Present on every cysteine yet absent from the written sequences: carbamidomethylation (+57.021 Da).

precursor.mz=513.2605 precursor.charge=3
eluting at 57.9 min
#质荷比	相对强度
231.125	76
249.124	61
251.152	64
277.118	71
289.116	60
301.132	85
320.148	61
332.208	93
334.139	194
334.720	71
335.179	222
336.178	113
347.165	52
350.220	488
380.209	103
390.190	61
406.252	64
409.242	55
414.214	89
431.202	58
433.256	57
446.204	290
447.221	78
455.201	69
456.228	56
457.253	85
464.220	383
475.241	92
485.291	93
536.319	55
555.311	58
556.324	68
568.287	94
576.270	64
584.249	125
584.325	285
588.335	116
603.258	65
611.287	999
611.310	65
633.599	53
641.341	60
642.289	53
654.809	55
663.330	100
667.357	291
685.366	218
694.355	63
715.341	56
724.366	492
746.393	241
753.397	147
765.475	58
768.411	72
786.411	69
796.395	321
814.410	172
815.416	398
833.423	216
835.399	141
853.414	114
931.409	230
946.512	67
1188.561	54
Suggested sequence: VLHYATELFEGMK
Estimated confidence: 99%
Modifications: none | Formula: C71H108N16O20S | Share of listed intensity explained: 59% | Bond coverage: 7 of 12 | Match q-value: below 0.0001 | Neutral mass: 1536.760 Da
Fragment ions: y3 (335.179) | y4 (464.220) | y5 (611.287) | y6 (724.366) | y7 (853.414) | y10 (1188.561) | b3 (350.220) | b5 (584.325) | b6 (685.366) | b7 (814.410) | y4-H2O (446.204) | y7-H2O (835.399) | y11-NH3++ (654.809) | b3-H2O (332.208) | b6-H2O (667.357) | b7-H2O (796.395) | a5 (556.324) | a7 (786.411) | int(FE-CO) (249.124) | int(LH) (251.152) | int(FE) (277.118) | int(HY) (301.132) | int(FEG) (334.139) | int(LHY) (414.214)

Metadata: The sample was taken from Adineta vaga. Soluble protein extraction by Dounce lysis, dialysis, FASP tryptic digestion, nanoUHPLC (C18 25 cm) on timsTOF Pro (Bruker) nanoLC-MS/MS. Sample details: material: whole animal soluble protein extract. Proteolysis: trypsin. What were the spectra measured on? timsTOF Pro.